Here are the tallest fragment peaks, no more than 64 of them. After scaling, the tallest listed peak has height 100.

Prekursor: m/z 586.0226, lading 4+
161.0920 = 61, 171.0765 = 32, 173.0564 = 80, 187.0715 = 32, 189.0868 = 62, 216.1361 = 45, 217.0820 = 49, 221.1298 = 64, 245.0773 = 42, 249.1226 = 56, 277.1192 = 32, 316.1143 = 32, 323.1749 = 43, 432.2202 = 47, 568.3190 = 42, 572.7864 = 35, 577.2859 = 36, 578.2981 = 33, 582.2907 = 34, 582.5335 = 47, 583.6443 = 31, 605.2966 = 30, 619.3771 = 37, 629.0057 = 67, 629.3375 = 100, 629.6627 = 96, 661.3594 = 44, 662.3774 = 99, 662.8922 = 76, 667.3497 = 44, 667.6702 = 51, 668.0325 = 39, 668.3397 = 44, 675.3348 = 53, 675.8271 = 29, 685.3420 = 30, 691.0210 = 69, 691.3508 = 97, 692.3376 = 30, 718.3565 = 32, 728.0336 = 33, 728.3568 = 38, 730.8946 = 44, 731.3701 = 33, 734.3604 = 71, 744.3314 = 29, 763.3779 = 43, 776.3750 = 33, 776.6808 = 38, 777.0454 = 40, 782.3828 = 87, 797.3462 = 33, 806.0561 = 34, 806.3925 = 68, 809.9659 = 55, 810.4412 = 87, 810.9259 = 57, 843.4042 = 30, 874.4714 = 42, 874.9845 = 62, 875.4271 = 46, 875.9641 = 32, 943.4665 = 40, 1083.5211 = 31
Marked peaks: 161.0920 [a2], 171.0765 [b2-H2O], 189.0868 [b2], 221.1298 [y6+++], 432.2202 [y4], 605.2966 [y16+++], 661.3594 [y6], 718.3565 [y19+++], 730.8946 [y13++], 1083.5211 [y10]
Top hit: TSSDHTDHTYLSSTFTKGERA
Estimated confidence: 0.90
Modified residues: none
Chemical formula: C98H149N29O38
Explained intensity: 14%
Cleavages seen: 6 of 20
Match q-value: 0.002
Taxon: Homo sapiens
Measured neutral mass: 2340.061 Da
Residues whose order the peaks leave open: T1-S2, S3-H5, T6-H8, T9-L11, S12-F15, T16-K17, G18-A21

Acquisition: This sample is of Homo sapiens origin. Sample conditions: material: blood serum; clinical group: healthy; extract: endogenous peptides (below 10 kDa ultrafiltrate, C18 desalted). These peptides were analyzed without prior protease digestion. The peptides were measured on Q Exactive HF.